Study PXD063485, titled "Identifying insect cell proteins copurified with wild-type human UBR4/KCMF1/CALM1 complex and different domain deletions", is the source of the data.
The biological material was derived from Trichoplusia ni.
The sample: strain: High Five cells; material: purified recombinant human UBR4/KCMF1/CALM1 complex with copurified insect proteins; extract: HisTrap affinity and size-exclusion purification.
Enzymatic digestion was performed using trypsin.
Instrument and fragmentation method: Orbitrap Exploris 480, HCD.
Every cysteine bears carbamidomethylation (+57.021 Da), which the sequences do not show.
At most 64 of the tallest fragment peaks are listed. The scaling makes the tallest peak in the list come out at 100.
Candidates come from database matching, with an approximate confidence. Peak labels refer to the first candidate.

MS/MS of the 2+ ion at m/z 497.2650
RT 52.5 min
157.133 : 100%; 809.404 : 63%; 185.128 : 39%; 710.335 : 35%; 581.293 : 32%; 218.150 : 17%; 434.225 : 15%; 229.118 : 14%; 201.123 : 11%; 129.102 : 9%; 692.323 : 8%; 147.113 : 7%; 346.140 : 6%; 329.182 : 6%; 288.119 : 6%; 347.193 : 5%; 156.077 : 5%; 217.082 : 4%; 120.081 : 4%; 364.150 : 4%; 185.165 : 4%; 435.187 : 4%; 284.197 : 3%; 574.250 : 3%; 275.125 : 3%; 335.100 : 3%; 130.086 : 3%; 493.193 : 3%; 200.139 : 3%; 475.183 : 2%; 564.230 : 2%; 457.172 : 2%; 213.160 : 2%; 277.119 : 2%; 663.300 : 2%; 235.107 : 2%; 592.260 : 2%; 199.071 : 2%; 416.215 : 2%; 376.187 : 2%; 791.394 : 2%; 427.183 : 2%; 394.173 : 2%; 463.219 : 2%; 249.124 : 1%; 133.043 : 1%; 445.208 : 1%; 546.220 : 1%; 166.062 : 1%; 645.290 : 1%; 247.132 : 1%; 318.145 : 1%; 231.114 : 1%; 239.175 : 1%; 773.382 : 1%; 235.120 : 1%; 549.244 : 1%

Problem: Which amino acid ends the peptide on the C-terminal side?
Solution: The residue is lysine (K).

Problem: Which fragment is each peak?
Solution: 147.113 y1, 218.150 y2, 347.193 y3, 434.225 y4, 581.293 y5, 710.335 y6, 809.404 y7, 185.128 b2, 284.197 b3, 129.102 y1-H2O, 130.086 y1-NH3, 200.139 y2-H2O, 201.123 y2-NH3, 329.182 y3-H2O, 416.215 y4-H2O, 692.323 y6-H2O, 791.394 y7-H2O, 157.133 a2, 185.165 internal IV-CO, 199.071 internal SE-H2O, 213.160 internal IV, 217.082 internal SE, 229.118 internal VE, 235.107 internal FS, 249.124 internal EF-CO, 277.119 internal EF, 288.119 internal SEA, 346.140 internal EFS-H2O, 364.150 internal EFS, 376.187 internal VEF, 435.187 internal FSEA, 463.219 internal VEFS, 493.193 internal EFSE, 120.081 imm. F

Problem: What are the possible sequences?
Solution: AIVEFSEAK
Estimated probability: 0.99

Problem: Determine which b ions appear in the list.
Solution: b2 and b3.